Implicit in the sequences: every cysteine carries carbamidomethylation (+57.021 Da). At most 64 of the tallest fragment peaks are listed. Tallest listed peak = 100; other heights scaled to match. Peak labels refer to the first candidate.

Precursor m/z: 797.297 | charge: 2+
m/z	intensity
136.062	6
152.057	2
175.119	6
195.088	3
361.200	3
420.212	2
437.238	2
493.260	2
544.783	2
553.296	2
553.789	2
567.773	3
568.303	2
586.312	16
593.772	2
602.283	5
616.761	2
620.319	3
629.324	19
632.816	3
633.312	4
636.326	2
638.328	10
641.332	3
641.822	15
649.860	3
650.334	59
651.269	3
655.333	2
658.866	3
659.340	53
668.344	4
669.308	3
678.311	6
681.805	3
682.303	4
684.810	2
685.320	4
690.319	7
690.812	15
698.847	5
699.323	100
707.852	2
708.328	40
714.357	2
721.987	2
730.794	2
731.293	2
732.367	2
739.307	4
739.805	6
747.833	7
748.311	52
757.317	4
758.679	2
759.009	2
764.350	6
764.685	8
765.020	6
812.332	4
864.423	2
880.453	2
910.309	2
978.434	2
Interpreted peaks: 175.12 y1 | 195.09 b2 | 361.20 y2 | 420.21 b4-98 | 567.77 y8-98(2+) | 568.30 y4-18 | 586.31 y4 | 616.76 y8(2+) | 651.27 y9-98(2+) | 655.33 y5-98 | 748.31 prec-98(2+) | 910.31 b7-98 | 978.43 y7-98
Ranking:
- GHS[+79.9663]RS[+79.9663]RS[+79.9663]PQWR | confident, 99%
Modified residues: phosphorylation on S3, phosphorylation on S5 and phosphorylation on S7
Elemental formula: C56H91N24O25P3
Calculated monoisotopic mass: 1592.5800 Da
Cleavages seen: 5 of 10
Neutral mass: 1592.579 Da
Residues whose order the peaks leave open: G1-H2, R4-S7, P8-Q9

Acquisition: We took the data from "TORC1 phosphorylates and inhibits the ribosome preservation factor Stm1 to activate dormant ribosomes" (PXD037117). The study covers Saccharomyces cerevisiae and Homo sapiens. Conditions of this sample: extract: phosphopeptides (Fe(III)-IMAC enrichment). The spectra were recorded on Orbitrap Fusion Lumos.